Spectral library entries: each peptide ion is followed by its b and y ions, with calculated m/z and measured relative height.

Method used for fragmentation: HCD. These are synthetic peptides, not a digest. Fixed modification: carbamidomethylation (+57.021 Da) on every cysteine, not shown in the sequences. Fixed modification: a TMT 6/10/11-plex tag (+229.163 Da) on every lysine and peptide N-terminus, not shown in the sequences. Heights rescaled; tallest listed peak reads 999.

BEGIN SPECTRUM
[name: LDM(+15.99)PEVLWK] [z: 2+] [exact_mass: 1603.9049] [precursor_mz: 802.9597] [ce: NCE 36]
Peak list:
343.254: 240 b1; 376.276: 390 y1; 458.281: 999 b2
562.355: 470 y2; 605.317: 80 b3; 675.439: 300 y3
774.508: 160 y4; 831.412: 50 b5; 903.550: 30 y5
930.480: 60 b6; 1000.603: 310 y6; 1043.564: 50 b7
1147.638: 20 y7; 1229.644: 10 b8
END SPECTRUM

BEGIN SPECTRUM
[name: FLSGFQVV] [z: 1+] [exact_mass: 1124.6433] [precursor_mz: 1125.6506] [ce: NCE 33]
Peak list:
377.239: 679 b1; 490.323: 639 b2; 577.355: 460 b3
634.376: 490 b4; 781.445: 579 b5; 909.503: 999 b6
1008.572: 410 b7
END SPECTRUM

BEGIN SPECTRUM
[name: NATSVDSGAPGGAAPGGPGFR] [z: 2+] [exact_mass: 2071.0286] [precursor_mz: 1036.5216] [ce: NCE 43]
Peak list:
175.119: 310 y1; 322.187: 40 y2; 344.213: 999 b1
415.250: 609 b2; 476.262: 230 y4; 516.298: 420 b3
533.283: 140 y5; 556.286: 50 y13++; 590.305: 60 y6
603.330: 440 b4; 687.357: 450 y7; 702.398: 170 b5
758.394: 120 y8; 817.425: 430 b6; 829.432: 60 y9
886.453: 90 y10; 904.457: 120 b7; 943.474: 140 y11
961.479: 250 b8; 1032.516: 190 b9; 1040.527: 380 y12
1111.564: 90 y13; 1168.586: 120 y14; 1243.612: 20 b12
1255.618: 579 y15; 1314.649: 30 b13; 1370.645: 100 y16
1469.713: 20 y17; 1556.745: 50 y18; 1657.793: 30 y19
END SPECTRUM

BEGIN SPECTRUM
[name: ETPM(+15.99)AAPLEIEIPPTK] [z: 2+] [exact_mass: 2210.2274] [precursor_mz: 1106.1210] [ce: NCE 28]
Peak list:
359.213: 60 b1; 376.276: 50 y1; 460.260: 130 b2
574.376: 30 y3; 671.429: 999 y4; 704.349: 20 b4
775.386: 40 b5; 784.513: 60 y5; 846.423: 200 b6
876.494: 20 y14++; 913.556: 30 y6; 927.018: 10 y15++
1026.640: 30 y7; 1056.560: 10 b8; 1155.682: 10 y8
1185.602: 20 b9; 1298.686: 10 b10; 1365.819: 60 y10
1427.729: 30 b11; 1540.813: 80 b12
END SPECTRUM

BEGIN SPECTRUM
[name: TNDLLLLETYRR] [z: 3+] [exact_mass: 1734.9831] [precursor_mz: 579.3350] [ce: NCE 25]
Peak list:
175.119: 629 y1; 247.645: 30 y3++; 298.169: 599 y4++
331.218: 50 b1; 362.690: 90 y5++; 419.233: 160 y6++
445.261: 30 b2; 475.775: 120 y7++; 494.283: 60 y3
532.317: 40 y8++; 560.288: 809 b3; 588.859: 999 y9++
595.331: 130 y4; 646.372: 50 y10++; 673.372: 440 b4
703.394: 50 y11++; 724.374: 190 y5; 781.443: 919 b11++
786.456: 679 b5; 837.458: 140 y6; 899.540: 470 b6
950.542: 80 y7; 1012.624: 60 b7; 1141.667: 150 b8
END SPECTRUM

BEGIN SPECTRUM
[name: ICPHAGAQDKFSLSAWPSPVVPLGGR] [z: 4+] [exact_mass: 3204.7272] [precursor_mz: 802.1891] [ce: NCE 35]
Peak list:
175.119: 110 y1; 250.153: 60 y5++; 289.162: 30 y3
299.687: 20 y6++; 343.254: 90 b1; 369.202: 200 b4++
397.748: 160 y8++; 402.246: 30 y4; 404.720: 90 b5++
433.231: 110 b6++; 468.750: 70 b7++; 489.790: 50 y10++
499.299: 500 y5; 503.285: 140 b2; 512.950: 80 b10+++
532.779: 20 b8++; 561.973: 130 b11+++; 590.293: 80 b9++
590.984: 130 b12+++; 598.367: 180 y6; 600.338: 30 b3
628.678: 110 b13+++; 657.689: 200 b14+++; 681.368: 180 b15+++
697.436: 120 y7; 737.397: 120 b4; 743.394: 60 b16+++
768.922: 30 b10++; 775.745: 50 b17+++; 781.100: 90 y20+++
794.488: 619 y8; 808.434: 50 b5; 842.456: 70 b11++
865.455: 30 b6; 881.520: 310 y9; 885.972: 60 b12++
936.492: 30 b7; 942.514: 100 b13++; 978.573: 999 y10
986.030: 210 b14++; 1021.548: 400 b15++; 1114.588: 140 b16++
1164.652: 60 y11; 1179.578: 100 b9; 1206.630: 30 b18++
1235.690: 80 y12
END SPECTRUM

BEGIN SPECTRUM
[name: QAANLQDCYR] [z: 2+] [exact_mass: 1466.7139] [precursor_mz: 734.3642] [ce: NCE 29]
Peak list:
175.119: 200 y1; 358.229: 470 b1; 429.266: 220 b2
498.213: 999 y3; 500.303: 190 b3; 613.240: 80 y4
614.346: 170 b4; 727.430: 150 b5; 741.298: 90 y5
854.383: 40 y6; 855.489: 180 b6; 968.425: 110 y7
970.516: 869 b7; 1039.463: 240 y8; 1110.500: 450 y9
1130.546: 120 b8; 1293.609: 100 b9
END SPECTRUM

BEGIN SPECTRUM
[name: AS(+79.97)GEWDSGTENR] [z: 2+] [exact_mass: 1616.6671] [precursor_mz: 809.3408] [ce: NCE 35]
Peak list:
175.119: 450 y1; 289.162: 450 y2; 301.207: 320 b1
468.206: 50 b2; 576.274: 70 y5; 654.270: 120 b4
663.306: 999 y6; 778.333: 100 y7; 840.349: 60 b5
955.376: 80 b6; 964.412: 190 y8; 1150.476: 240 y10
END SPECTRUM

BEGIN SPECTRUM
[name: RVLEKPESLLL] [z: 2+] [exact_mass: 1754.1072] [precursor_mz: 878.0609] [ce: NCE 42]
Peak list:
245.186: 90 y2; 386.271: 500 b1; 485.340: 90 b2
542.866: 410 b5++; 591.392: 80 b6++; 598.424: 100 b3
655.913: 939 b7++; 671.397: 50 y6; 685.429: 819 y10++
699.429: 999 b8++; 727.466: 849 b4; 755.971: 420 b9++
812.514: 140 b10++; 1028.655: 100 y7; 1157.698: 50 y8
1310.820: 50 b7; 1369.850: 80 y10
END SPECTRUM

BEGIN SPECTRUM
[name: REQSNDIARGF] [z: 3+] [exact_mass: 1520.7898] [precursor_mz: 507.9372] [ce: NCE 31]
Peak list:
166.086: 80 y1; 193.639: 20 b1++; 223.108: 80 y2
258.161: 60 b2++; 322.190: 30 b3++; 365.706: 20 b4++
379.209: 40 y3; 422.727: 50 b5++; 450.246: 310 y4
480.241: 999 b6++; 515.314: 100 b2; 536.783: 200 b7++
563.330: 450 y5; 572.301: 200 b8++; 678.357: 210 y6
730.405: 10 b4; 792.400: 140 y7; 879.432: 80 y8
959.474: 20 b6; 1007.490: 40 y9; 1136.533: 20 y10
END SPECTRUM

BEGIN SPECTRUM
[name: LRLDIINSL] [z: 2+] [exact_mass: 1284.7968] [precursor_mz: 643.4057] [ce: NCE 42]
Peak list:
132.102: 40 y1; 219.134: 80 y2; 343.254: 20 b1
364.237: 999 b4++; 420.779: 120 b5++; 477.321: 60 b6++
499.355: 20 b2; 534.342: 160 b7++; 577.858: 30 b8++
727.466: 240 b4; 840.550: 100 b5; 953.635: 30 b6
1067.677: 40 b7
END SPECTRUM

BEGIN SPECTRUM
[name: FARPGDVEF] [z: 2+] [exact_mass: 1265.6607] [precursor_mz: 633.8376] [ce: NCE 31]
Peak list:
166.086: 90 y1; 295.129: 20 y2; 377.239: 60 b1
437.243: 999 b6++; 448.276: 40 b2; 486.777: 60 b7++
551.298: 470 b8++; 604.377: 70 b3; 663.298: 100 y6
819.400: 20 y7; 873.478: 70 b6; 890.437: 110 y8
972.546: 30 b7; 1101.589: 40 b8
END SPECTRUM